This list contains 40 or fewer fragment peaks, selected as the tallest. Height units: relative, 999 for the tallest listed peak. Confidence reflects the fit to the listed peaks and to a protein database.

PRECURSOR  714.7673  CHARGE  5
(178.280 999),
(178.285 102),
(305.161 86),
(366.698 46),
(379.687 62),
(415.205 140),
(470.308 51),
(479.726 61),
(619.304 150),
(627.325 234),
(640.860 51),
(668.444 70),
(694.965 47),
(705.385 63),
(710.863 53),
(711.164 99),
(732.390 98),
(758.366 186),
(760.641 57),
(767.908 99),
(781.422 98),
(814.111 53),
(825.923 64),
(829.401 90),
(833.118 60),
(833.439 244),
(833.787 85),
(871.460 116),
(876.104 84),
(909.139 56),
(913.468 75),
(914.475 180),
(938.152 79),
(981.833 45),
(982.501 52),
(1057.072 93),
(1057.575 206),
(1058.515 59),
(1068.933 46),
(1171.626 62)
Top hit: HFITQMAEDGVDIPLIHQHAEQLITLSDLER - 90%
Modified residues: none
Monoisotopic mass: 3568.7984 Da
Explained intensity: 51%
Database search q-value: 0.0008
Taxon: Bacillus subtilis
Fragment matches:
(178.280 999) ?,
(178.285 102) ?,
(305.161 86) b5-H2O++,
(366.698 46) y6++,
(379.687 62) b6++,
(415.205 140) b7++,
(470.308 51) ?,
(479.726 61) b8++,
(619.304 150) y5,
(627.325 234) b5,
(640.860 51) ?,
(668.444 70) ?,
(694.965 47) ?,
(705.385 63) ?,
(710.863 53) ?,
(711.164 99) precursor-H2O^5,
(732.390 98) y6,
(758.366 186) b6,
(760.641 57) ?,
(767.908 99) ?,
(781.422 98) ?,
(814.111 53) y21+++,
(825.923 64) ?,
(829.401 90) b7,
(833.118 60) y22+++,
(833.439 244) y7,
(833.787 85) ?,
(871.460 116) y23+++,
(876.104 84) ?,
(909.139 56) ?,
(913.468 75) ?,
(914.475 180) y24+++,
(938.152 79) y25+++,
(981.833 45) y26+++,
(982.501 52) ?,
(1057.072 93) y18++,
(1057.575 206) y18++ M+1,
(1058.515 59) ?,
(1068.933 46) ?,
(1171.626 62) ?

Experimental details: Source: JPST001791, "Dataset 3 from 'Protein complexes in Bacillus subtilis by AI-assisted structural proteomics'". The sample was sourced from Bacillus subtilis subsp. subtilis str. 168. Conditions of this sample: strain: 168; material: cells, soluble proteome; treatment: in-cell crosslinking with DSSO; extract: crosslinked peptides enriched by cation exchange and size exclusion chromatography. Cleavage enzyme: trypsin. Instrument of acquisition: Orbitrap Fusion Lumos.